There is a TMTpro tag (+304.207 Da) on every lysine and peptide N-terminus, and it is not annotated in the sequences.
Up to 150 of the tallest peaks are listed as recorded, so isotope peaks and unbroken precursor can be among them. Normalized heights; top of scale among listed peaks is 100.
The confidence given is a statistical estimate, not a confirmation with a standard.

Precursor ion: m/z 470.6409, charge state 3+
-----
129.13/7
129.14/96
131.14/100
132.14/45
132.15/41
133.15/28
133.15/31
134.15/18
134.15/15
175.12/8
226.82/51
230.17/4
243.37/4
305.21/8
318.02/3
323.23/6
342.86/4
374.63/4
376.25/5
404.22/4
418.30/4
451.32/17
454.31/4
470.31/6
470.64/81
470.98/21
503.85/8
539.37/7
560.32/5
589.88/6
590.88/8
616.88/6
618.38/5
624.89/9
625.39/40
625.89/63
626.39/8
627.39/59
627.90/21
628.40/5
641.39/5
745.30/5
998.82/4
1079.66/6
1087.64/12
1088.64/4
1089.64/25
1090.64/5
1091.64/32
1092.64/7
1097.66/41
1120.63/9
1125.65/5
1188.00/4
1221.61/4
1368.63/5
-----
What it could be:
1. IKGVATGR (fairly high, 90%)
Modified residues: only the fixed ones
Precursor error: -0.2 ppm
Fragment assignments:
129.13	reporter ion
129.14	reporter ion
131.14	reporter ion
132.14	reporter ion
132.15	reporter ion
133.15	reporter ion
133.15	reporter ion
134.15	reporter ion
134.15	reporter ion
175.12	y1
305.21	whole tag
404.22	y4
418.30	b1
454.31	b3 2+
470.64	parent 3+
470.98	parent 3+ M+1
503.85	b4 2+
539.37	b5 2+
560.32	y6

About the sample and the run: Protein cleavage by trypsin. Source instrument: Orbitrap Fusion Lumos.